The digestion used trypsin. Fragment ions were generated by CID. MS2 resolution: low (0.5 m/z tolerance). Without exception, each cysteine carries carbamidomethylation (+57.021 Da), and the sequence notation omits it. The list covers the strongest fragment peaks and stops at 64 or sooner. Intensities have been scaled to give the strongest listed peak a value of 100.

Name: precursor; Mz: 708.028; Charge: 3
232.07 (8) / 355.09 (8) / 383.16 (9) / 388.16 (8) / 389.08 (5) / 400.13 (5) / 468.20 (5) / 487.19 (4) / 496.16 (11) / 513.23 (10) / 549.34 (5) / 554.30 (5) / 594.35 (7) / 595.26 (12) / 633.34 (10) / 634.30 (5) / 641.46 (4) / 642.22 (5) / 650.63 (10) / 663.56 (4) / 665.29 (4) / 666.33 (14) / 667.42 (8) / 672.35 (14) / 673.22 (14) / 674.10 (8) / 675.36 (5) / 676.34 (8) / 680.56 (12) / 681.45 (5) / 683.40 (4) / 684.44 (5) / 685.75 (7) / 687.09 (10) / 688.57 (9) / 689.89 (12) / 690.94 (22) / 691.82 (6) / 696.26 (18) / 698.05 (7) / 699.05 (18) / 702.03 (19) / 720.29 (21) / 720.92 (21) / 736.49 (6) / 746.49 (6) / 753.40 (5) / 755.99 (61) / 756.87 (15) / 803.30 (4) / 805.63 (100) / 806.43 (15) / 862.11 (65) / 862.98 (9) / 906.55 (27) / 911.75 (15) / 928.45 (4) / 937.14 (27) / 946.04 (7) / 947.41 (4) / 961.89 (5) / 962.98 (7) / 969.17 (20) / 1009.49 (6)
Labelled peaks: 232.07 -> y2+, 633.34 -> y6+, 746.49 -> y7+, 720.29 -> y14++, 755.99 -> y15++, 805.63 -> y16++, 862.11 -> y17++, 911.75 -> y18++, 969.17 -> y19++, 400.13 -> b4+, 513.23 -> b5+, 683.40 -> b7+, 946.04 -> b19++, 383.16 -> b4-NH3+, 496.16 -> b5-NH3+, 594.35 -> b6-H2O+, 595.26 -> b6-NH3+, 666.33 -> b7-NH3+, 937.14 -> b19-H2O++, 702.03 -> p-H2O+++, 634.30 -> y6+ isotope, 667.42 -> b7-NH3+ isotope
Proposed sequence: QGDVIVAPAGSIMHLANTDGR (fairly high)
Modifications: none
Chemical formula: C89H148N28O30S
Calculated monoisotopic mass: 2121.0637 Da
Explained intensity: 54%
Neutral mass: 2121.062 Da
Stretches of unproven order: Q1-G2, P8-H14, A16-D19, G20-R21